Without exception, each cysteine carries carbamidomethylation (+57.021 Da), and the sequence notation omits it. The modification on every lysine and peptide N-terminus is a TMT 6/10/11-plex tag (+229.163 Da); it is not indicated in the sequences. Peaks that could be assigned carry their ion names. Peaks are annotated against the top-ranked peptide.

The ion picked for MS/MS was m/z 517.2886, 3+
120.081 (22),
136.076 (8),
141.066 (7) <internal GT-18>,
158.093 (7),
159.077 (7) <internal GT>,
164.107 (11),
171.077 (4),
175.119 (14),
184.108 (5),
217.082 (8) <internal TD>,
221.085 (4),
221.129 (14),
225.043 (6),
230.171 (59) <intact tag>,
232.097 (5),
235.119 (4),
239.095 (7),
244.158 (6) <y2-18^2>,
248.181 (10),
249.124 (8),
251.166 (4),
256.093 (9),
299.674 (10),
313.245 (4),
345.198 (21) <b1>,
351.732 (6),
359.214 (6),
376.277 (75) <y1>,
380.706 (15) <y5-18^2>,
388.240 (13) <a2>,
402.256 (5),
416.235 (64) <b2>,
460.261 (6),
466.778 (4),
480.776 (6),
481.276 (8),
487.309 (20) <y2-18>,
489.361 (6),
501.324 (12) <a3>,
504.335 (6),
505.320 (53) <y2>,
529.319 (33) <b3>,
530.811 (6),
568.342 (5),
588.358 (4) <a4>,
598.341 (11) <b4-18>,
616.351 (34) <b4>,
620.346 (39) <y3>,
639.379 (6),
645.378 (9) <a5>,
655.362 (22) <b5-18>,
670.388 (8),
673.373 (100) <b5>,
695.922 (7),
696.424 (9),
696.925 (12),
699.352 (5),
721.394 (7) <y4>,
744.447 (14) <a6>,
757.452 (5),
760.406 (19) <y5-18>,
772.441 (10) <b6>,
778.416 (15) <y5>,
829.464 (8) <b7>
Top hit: DAISGVGTDEK (99%)
Mods: only the fixed ones
Error: +2.5 ppm
Backbone bonds with an ion: 10 of 10
Measured neutral mass: 1548.844 Da
Residues the ladder does not order: none

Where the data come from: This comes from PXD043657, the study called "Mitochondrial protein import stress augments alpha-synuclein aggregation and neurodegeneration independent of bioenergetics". Organism: Mus musculus. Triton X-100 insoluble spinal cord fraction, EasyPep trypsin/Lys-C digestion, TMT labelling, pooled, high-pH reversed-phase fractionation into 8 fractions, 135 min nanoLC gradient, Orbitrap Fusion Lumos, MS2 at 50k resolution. Recorded for this sample: material: spinal cord, Triton X-100 insoluble fraction; extract: 0.5% Triton X-100 insoluble fraction. Digestion was done with trypsin. What were the spectra measured on? Orbitrap Fusion Lumos.